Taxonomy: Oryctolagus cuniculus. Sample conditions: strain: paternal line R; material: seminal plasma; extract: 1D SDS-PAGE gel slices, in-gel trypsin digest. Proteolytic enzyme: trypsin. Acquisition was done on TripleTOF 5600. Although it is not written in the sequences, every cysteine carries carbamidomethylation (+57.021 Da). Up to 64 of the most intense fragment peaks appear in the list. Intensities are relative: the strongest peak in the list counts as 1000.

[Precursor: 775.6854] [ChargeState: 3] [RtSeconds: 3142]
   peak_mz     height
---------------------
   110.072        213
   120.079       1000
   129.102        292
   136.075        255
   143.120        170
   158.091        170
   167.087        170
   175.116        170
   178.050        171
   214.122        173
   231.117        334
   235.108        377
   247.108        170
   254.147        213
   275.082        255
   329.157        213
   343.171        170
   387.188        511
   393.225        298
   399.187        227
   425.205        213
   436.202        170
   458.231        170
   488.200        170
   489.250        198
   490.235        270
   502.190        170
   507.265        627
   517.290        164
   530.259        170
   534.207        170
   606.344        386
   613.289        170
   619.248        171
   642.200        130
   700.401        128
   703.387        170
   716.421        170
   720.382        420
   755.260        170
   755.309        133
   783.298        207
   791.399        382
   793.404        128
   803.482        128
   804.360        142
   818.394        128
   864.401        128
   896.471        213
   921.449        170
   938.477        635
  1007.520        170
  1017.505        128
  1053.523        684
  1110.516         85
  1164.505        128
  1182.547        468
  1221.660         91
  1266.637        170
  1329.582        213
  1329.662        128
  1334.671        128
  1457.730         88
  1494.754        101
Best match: YGM(+15.99)NCLIQFEDFANVNAFR
Estimated probability: 99%
Calculated monoisotopic mass: 2324.0354 Da
Matched intensity: 38%
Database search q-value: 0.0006
Protein match: Malic enzyme (ME1, G1T013)
Residues: 236-254
Order not shown by the fragments: Y1-C5, L6-F9, F12-A13, A17-F18
Marked peaks:
120.079 → immonium F
136.075 → immonium Y
158.091 → y1-NH3+
175.116 → y1+
393.225 → y3+
490.235 → y4-NH3+
507.265 → y4+
606.344 → y5+
642.200 → b5+
720.382 → y6+
921.449 → y8-NH3+
938.477 → y8+
1053.523 → y9+
1182.547 → y10+